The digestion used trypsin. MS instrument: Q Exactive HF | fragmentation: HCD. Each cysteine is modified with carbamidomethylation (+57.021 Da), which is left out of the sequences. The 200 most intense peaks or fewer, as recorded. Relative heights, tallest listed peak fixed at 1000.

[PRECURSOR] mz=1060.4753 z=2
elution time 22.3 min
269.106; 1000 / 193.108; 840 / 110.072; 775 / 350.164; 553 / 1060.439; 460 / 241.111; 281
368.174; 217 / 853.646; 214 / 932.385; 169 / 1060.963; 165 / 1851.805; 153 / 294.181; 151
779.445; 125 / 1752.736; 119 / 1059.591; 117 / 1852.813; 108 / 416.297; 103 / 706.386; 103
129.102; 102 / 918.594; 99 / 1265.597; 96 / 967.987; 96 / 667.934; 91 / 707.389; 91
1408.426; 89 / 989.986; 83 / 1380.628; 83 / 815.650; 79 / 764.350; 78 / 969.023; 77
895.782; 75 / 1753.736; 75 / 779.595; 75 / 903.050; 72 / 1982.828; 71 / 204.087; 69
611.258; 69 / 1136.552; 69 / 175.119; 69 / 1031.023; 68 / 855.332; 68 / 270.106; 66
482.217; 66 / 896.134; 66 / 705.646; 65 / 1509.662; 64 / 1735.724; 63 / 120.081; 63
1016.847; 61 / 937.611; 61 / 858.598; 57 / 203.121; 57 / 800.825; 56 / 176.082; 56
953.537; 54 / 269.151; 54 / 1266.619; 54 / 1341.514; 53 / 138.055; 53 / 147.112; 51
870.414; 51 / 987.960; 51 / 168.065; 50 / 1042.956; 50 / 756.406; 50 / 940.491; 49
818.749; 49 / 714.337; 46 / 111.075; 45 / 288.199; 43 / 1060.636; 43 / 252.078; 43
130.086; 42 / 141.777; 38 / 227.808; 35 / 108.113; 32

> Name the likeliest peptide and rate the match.
HMVNEEDENQDRETVFK
How sure: secure, 99%

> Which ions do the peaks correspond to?
110.072 is immonium H, 111.075 is immonium H isotope, 120.081 is immonium F, 129.102 is y1-H2O+, 130.086 is y1-NH3+, 147.112 is y1+, 241.111 is a2+, 269.106 is b2+, 294.181 is y2+, 350.164 is b3-H2O+, 368.174 is b3+, 482.217 is b4+, 611.258 is b5+, 779.445 is y6+, 855.332 is b7+, 1136.552 is y9+, 1265.597 is y10+, 1341.514 is b11+, 1380.628 is y11+, 1509.662 is y12+, 1735.724 is y14-NH3+, 1752.736 is y14+, 1753.736 is y14+ isotope, 1851.805 is y15+, 1852.813 is y15+ isotope

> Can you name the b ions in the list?
b2, b3, b4, b5, b7 and b11.

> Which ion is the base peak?
At m/z 269.106: b2+, corresponding to the first 2 residues (HM), charge 1+.